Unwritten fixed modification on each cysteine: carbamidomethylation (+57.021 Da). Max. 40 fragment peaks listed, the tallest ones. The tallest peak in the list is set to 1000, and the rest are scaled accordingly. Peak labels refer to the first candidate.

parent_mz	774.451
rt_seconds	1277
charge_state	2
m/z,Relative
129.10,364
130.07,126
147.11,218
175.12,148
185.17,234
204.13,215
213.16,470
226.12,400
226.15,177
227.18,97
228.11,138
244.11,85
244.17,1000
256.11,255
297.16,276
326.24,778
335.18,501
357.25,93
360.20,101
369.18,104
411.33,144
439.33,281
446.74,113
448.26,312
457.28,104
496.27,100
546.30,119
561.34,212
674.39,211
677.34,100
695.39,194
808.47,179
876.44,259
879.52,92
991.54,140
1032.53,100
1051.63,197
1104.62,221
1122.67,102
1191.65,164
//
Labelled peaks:
147.11  y1
244.17  y2
357.25  y3
1051.63  y9
1122.67  y10
674.39  y12(2+)
1191.65  b11
129.10  y1-H2O
226.15  y2-H2O
297.16  int PQA
326.24  int LVI
695.39  int PTHFLV
ID: ISPQAPTHFLVIPK
Match confidence: 90%
Formula: C74H118N18O18
Source protein: Adenosine 5'-monophosphoramidase HINT1 (HINT1, P49773)
Protein's organism: Homo sapiens
Neutral mass: 1546.887 Da
Specificity: one end was not made by the enzyme
Order taken from the database: I1-S2, P3-Q4, P6-V11

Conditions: The sample is from Homo sapiens. The digestion used trypsin. Fragment spectra were generated by HCD and measured on Q Exactive Plus.